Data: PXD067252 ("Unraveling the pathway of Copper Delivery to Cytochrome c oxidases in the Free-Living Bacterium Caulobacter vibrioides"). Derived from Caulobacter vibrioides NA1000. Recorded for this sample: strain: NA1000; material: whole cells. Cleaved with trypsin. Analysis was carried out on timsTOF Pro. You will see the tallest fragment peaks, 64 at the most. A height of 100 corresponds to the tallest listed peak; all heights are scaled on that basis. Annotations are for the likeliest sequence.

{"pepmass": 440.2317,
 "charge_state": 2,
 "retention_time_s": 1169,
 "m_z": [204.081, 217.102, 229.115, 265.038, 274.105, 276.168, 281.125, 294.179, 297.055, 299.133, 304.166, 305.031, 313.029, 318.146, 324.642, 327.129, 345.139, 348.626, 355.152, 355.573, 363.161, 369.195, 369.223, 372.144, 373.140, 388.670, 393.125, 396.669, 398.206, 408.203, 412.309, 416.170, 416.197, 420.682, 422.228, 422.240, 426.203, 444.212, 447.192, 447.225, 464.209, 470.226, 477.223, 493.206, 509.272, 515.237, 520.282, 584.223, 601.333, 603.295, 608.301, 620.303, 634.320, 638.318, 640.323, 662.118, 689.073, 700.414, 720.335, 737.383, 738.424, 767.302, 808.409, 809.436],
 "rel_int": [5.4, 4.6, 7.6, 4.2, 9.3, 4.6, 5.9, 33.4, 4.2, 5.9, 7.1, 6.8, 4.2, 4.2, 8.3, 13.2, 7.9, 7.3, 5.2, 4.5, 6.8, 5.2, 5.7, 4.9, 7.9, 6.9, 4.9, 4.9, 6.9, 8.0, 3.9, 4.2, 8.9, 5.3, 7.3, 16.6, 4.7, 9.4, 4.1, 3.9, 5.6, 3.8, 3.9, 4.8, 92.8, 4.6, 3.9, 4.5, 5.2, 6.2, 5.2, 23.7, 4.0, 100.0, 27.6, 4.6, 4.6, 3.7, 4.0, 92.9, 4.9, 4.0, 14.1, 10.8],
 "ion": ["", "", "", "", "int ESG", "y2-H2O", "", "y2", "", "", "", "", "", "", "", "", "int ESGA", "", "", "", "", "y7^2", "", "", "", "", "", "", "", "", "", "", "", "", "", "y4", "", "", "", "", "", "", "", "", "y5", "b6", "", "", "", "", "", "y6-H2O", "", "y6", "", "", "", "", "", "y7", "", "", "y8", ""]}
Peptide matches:
1. AAVESGAFK | almost certain
Mods: none | Molecular formula: C39H62N10O13 | Explained intensity: 56% | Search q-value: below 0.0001 | Species: Caulobacter vibrioides | Residues whose order the peaks leave open: F8-K9